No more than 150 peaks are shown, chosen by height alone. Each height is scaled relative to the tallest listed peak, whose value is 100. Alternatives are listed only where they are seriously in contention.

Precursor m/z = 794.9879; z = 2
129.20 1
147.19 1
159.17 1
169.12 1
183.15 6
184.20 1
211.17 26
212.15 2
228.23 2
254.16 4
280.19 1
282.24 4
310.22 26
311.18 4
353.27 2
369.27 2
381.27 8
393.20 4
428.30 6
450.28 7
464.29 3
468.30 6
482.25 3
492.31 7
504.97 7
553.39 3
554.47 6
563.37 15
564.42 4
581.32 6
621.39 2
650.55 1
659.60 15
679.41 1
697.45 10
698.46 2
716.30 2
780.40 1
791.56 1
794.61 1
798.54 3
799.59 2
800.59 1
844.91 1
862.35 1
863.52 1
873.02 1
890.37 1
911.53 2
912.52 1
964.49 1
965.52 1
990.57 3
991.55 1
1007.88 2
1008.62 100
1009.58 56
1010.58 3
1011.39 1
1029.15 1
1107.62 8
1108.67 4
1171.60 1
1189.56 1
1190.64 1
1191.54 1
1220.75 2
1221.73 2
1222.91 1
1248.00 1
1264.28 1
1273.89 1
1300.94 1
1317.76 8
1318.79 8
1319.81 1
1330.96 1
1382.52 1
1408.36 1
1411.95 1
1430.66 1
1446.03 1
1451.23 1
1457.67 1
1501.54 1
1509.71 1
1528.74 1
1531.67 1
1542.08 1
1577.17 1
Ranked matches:
1) ASIPLVPLTPATPIAK (0.99)
PTMs: none
Monoisotopic mass: 1587.9600 Da
Matched intensity: 67%
Backbone bonds with an ion: 7 of 15
From protein: Immunoglobulin G-binding protein G (spg, P06654)
Species: Streptococcus sp.
Cleavage: one end was not made by the enzyme
Order not shown by the fragments: A1-I3, P7-L8, P10-T12, P13-K16
What each peak is: b3-H2O+ = 254.16, b4+ = 369.27, y4+ = 428.30, b5-H2O+ = 464.29, b5+ = 482.25, y10++ = 504.97, a6+ = 553.39, y11++ = 554.47, b6-H2O+ = 563.37, b6-H2O+ 13C = 564.42, b6+ = 581.32, y13++ = 659.60, y7+ = 697.45, y7+ 13C = 698.46, y8+ = 798.54, y8+ 13C = 799.59, y10-H2O+ = 990.57, y10+ = 1008.62, y10+ 13C = 1009.58, y11+ = 1107.62, y11+ 13C = 1108.67, y12+ = 1220.75, y12+ 13C = 1221.73, y13+ = 1317.76, y13+ 13C = 1318.79

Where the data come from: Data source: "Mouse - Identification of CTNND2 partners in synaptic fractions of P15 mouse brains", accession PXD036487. Organism of origin: Mus musculus. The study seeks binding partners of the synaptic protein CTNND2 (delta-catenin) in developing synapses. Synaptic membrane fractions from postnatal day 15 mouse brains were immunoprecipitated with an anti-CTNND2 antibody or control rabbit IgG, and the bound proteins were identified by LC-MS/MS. Sample details: strain: Swiss; material: brain synaptic membrane fraction; time: postnatal day 15. The digest was prepared with trypsin. Peptides were fragmented with HCD and the spectra were recorded on Orbitrap Fusion. Low-resolution MS/MS; allow 0.5 m/z on fragment masses.